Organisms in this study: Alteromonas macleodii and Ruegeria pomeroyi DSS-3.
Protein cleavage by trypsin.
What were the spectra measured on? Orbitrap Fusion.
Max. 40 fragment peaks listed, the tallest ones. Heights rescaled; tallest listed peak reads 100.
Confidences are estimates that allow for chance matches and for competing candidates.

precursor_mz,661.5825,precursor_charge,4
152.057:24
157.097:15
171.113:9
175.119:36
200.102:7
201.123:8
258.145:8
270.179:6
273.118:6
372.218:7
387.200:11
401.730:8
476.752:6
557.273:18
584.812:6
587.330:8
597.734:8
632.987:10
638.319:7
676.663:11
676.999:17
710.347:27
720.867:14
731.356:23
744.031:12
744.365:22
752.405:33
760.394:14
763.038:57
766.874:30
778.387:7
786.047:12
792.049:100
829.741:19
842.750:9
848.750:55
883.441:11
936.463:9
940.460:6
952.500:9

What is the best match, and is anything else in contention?
VGLSGTTMANRDGSQGAAPERPMLAR
Confidence: confident
Close rivals: none

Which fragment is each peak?
175.119 = y1, 587.330 = y5, 372.218 = y6^2, 584.812 = y11^2, 720.867 = y14^2, 778.387 = y15^2, 632.987 = y18^3, 676.663 = y19^3, 710.347 = y20^3, 744.031 = y21^3, 763.038 = y22^3, 792.049 = y23^3, 829.741 = y24^3, 848.750 = y25^3, 157.097 = b2, 270.179 = b3, 952.500 = y8-NH3, 476.752 = y8-NH3^2, 940.460 = y18-NH3^2, 171.113 = internal-GL, 200.102 = internal-GAA, 201.123 = internal-LS, 258.145 = internal-GLS, 273.118 = internal-GSQ, 676.999 = y19^3 iso1, 744.365 = y21^3 iso1

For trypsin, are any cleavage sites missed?
Yes, 1; the enzyme did not cut after R11.

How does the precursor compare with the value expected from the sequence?
Calculation gives m/z 661.5827, hence an error of -0.3 ppm.

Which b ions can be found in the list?
b2 and b3.

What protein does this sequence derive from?
Xanthine dehydrogenase family protein, large subunit (SPO3019, Q5LP33, Ruegeria pomeroyi), residues 79 to 104.